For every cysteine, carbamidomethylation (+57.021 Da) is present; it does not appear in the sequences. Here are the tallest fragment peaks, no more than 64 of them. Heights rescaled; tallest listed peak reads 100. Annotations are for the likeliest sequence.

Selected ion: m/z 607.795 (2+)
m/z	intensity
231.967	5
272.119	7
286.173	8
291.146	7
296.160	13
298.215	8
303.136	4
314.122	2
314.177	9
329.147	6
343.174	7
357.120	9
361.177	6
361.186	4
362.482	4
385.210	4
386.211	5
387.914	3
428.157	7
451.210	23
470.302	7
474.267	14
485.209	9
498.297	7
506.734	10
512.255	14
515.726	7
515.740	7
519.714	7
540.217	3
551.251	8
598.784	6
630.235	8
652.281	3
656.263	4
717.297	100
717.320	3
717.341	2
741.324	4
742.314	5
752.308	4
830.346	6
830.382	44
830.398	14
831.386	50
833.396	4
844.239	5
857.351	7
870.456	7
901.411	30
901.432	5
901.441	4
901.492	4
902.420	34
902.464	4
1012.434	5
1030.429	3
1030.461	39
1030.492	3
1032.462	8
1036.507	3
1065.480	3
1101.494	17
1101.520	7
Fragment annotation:
286.173,a3
296.160,b3-H2O
343.174,y3-H2O
357.120,LY[+79.9663] internal
361.186,y3
385.210,b4
428.157,ALY[+79.9663] internal
451.210,y7++
474.267,y4
498.297,b5
506.734,y8-H2O++
515.740,y8++
551.251,y9++
598.784,p-H2O++
717.297,y5
741.324,b6
830.382,y6
901.411,y7
1012.434,y8-H2O
1030.461,y8
1101.494,y9
Ranking: {"LAEALY[+79.9663]IADR": 0.99}
Calculated monoisotopic mass: 1213.5744 Da
Matched intensity: 54%
Backbone bonds with an ion: 7 of 9
Taxon: Homo sapiens
Measured neutral mass: 1213.575 Da

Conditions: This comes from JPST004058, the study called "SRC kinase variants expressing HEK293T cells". Sample source (organism): Homo sapiens. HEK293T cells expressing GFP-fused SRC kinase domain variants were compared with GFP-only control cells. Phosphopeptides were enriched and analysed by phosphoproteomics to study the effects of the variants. Sample details: strain: HEK293T; material: cell lysate; extract: TiO2 phosphopeptide enrichment. Protease for the digest: trypsin.